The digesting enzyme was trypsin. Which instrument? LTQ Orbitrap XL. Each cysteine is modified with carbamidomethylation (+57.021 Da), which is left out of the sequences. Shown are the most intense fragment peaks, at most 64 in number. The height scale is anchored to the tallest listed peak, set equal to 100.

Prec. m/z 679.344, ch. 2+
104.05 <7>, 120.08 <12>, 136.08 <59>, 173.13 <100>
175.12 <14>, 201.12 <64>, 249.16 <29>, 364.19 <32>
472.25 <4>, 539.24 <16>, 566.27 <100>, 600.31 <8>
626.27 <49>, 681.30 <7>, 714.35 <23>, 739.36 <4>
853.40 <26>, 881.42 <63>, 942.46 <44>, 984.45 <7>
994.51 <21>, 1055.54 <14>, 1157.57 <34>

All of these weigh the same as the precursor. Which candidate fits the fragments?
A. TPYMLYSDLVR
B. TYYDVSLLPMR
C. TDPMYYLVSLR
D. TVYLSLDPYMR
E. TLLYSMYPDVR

Best fit: D

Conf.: firm
Labelled peaks:
- 104.05: imm M
- 136.08: imm Y
- 173.13: a2
- 175.12: y1
- 201.12: b2
- 364.19: b3
- 566.27: y4
- 681.30: y5
- 881.42: y7
- 994.51: y8
- 1157.57: y9
Probably mixed in: RTDVQNIDLMNLSGFCR, charge 3, m/z 680.33; its peaks: b4 472.25, y4 539.24, b5 600.31, y5 626.27, b6 714.35, y6 739.36, y7 853.40, b8 942.46, b9 1055.54